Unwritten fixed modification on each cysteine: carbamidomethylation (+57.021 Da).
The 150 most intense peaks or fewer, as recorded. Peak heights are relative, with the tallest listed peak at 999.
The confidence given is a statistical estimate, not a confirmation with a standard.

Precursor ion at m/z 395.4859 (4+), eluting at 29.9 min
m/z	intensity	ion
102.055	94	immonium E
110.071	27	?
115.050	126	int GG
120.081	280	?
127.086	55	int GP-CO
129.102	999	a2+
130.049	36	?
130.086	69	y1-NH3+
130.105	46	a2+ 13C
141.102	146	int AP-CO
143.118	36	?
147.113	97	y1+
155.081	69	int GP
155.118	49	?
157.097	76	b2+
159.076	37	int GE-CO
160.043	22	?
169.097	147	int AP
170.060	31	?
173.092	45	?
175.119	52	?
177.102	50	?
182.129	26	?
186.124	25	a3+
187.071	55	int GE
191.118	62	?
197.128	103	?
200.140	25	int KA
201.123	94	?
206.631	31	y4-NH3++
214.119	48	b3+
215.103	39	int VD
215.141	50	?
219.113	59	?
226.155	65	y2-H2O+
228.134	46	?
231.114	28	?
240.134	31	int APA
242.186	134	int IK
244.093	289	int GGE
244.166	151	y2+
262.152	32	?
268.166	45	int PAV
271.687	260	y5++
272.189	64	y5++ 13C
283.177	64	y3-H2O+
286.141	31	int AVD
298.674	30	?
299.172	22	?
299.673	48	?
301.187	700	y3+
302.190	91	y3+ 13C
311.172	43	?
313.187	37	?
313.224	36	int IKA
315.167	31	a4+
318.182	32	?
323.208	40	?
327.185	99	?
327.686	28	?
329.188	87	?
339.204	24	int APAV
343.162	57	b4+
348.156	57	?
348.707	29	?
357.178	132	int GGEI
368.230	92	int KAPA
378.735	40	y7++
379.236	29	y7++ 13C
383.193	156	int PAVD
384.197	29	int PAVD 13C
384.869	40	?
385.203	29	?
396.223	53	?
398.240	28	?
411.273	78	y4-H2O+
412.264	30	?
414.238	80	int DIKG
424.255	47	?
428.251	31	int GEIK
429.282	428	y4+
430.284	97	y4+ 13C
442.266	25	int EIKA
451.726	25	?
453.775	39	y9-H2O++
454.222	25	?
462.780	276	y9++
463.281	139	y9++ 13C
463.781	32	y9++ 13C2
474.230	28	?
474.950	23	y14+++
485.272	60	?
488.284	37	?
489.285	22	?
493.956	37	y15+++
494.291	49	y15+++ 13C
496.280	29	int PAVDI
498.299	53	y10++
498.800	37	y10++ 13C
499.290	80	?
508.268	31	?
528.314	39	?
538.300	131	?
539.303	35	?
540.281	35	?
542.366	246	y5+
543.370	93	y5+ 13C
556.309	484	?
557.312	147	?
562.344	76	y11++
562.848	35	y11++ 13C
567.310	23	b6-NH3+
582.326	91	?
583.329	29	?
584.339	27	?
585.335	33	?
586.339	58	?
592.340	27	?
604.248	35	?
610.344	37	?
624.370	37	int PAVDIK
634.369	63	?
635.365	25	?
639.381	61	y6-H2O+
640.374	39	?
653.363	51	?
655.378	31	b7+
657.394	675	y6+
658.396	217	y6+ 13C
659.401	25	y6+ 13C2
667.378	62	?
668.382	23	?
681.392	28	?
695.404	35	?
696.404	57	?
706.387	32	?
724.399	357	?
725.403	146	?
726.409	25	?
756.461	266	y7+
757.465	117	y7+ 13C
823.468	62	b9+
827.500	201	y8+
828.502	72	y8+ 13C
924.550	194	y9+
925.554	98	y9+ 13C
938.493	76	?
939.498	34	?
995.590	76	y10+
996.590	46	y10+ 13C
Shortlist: {"VGGEIKAPAVDIKGPK": 0.99}
Mods: none; Matched intensity: 66%; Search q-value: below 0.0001; From protein: AHNAK nucleoprotein (Ahnak, E9Q616); Location: 1597-1612

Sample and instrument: The sample analysed here came from Mus musculus. Experimental condition: material: keratinocytes; genotype: Cre-inducible TurboID-MAP3K1 transgenic. Proteolytic enzyme: trypsin. Fragmentation: HCD; instrument: Orbitrap Eclipse.